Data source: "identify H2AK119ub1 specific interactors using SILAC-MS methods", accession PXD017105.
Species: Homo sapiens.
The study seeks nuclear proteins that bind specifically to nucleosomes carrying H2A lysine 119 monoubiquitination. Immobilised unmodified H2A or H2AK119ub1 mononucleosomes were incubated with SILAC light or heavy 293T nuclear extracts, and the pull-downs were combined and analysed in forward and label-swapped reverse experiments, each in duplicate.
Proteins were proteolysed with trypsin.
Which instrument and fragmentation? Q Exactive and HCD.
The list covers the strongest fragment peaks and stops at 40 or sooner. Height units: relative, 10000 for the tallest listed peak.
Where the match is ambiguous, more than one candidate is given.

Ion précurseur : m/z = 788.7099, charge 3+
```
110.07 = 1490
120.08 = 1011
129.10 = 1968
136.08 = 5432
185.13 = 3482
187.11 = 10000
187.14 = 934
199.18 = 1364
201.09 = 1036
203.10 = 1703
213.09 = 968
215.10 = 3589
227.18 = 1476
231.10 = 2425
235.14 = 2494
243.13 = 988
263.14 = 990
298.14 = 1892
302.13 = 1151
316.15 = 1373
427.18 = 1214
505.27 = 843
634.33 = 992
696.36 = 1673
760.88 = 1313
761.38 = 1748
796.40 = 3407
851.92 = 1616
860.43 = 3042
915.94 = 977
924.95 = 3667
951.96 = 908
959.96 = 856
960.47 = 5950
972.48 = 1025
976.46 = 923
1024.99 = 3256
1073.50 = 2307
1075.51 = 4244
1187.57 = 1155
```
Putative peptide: DVTEAEQAEEQAR(+10.01)QEEQVVR(+10.01)
Match confidence: 90%
Molecular formula: C82[13C]12H154N22[15N]8O40 | Theoretical neutral mass: 2363.1104 Da | Bond coverage: 9 of 19 | Taxon: Homo sapiens | Measured neutral mass: 2363.108 Da
Marked peaks:
185.13	y1
187.11	a2
201.09	int(EA)
203.10	int(TE-CO)
213.09	int(TE-H2O)
215.10	b2
231.10	int(TE)
298.14	b3-H2O
302.13	int(TEA)
316.15	b3
427.18	b4-H2O
696.36	y11²⁺
760.88	y12²⁺
761.38	y12²⁺ 13C
796.40	y13²⁺
851.92	y14-NH3²⁺
860.43	y14²⁺
915.94	y15-H2O²⁺
924.95	y15²⁺
951.96	y16-NH3²⁺
960.47	y16²⁺
1024.99	y17²⁺
1075.51	y18²⁺